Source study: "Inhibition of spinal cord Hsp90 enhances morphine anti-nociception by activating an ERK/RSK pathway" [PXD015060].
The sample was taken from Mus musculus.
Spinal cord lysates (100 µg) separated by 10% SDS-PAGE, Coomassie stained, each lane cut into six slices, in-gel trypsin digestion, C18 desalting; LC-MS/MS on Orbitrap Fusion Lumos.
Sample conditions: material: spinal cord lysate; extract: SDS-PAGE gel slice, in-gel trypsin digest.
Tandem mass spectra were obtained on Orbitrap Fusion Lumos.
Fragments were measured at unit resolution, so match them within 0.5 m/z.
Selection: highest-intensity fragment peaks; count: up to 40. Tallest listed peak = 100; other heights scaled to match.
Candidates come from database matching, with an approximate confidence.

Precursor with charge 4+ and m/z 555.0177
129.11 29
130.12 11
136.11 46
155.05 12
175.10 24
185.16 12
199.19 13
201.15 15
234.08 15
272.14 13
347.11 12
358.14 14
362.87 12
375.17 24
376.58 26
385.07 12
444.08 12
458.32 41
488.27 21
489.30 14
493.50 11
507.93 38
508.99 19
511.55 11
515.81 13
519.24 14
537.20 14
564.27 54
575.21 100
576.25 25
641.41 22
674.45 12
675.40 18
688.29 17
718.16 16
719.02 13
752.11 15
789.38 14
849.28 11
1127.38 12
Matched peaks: 175.10 (y1 +R) | 375.17 (y3 +AE) | 488.27 (y4 +L) | 575.21 (y5 +S) | 688.29 (y6 +L) | 789.38 (y7 +T) | 752.11 (b7) | 458.32 (b8^2 +Y) | 507.93 (b9^2 +V) | 1127.38 (b10 +L) | 564.27 (b10^2) | 641.41 (b12^2 +PG) | 358.14 (y3-NH3) | 385.07 (a4) | 376.58 (b7^2 or b10^3) | 136.11 (Imm-Y) | 576.25 (y5 M+1)
ID: HM[Oxidation]GASDHYVLPGM[Oxidation]TLSLAER
Estimated probability: 99%
Formula: C94H149N27O31S2
Calculated monoisotopic mass: 2216.0354 Da
Precursor error: +2.8 ppm
Measured neutral mass: 2216.042 Da